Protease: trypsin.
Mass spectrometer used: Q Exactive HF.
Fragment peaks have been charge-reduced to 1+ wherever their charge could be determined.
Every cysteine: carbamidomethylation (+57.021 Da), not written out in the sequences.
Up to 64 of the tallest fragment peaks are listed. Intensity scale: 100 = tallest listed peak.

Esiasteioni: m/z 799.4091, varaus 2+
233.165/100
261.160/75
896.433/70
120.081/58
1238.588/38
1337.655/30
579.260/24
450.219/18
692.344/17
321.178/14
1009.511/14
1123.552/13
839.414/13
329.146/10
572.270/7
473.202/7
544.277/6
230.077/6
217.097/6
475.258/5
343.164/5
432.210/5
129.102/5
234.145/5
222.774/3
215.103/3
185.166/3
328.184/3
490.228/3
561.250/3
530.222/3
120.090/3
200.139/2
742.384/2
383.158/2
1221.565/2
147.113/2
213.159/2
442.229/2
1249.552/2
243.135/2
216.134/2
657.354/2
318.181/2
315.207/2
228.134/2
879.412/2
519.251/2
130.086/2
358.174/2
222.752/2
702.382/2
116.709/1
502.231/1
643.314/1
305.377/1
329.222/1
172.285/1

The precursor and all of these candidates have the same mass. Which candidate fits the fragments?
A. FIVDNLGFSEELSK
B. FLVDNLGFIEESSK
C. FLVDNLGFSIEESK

Best fit: B
Matched b and y fragment ions: 12 for A, 15 for B and 12 for C.

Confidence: firm, 99%
Matched peaks:
y1: 147.113
y2: 234.145
y3: 321.178
y4: 450.219
y5: 579.260
y6: 692.344
y7: 839.414
y8: 896.433
y9: 1009.511
y10: 1123.552
y11: 1238.588
y12: 1337.655
b2: 261.160
b4: 475.258
b6: 702.382
y1-H2O: 129.102
y1-NH3: 130.086
y2-H2O: 216.134
y4-H2O: 432.210
y5-H2O: 561.250
y8-NH3: 879.412
y11-NH3: 1221.565
b5-NH3: 572.270
a2: 233.165
int LV-CO: 185.166
int NL-CO: 200.139
int LV: 213.159
int VD: 215.103
int NL: 228.134
int DN: 230.077
int IE: 243.135
int LGF: 318.181
int LVD: 328.184
int VDN: 329.146
int DNL: 343.164
int LVDN: 442.229
F immonium: 120.081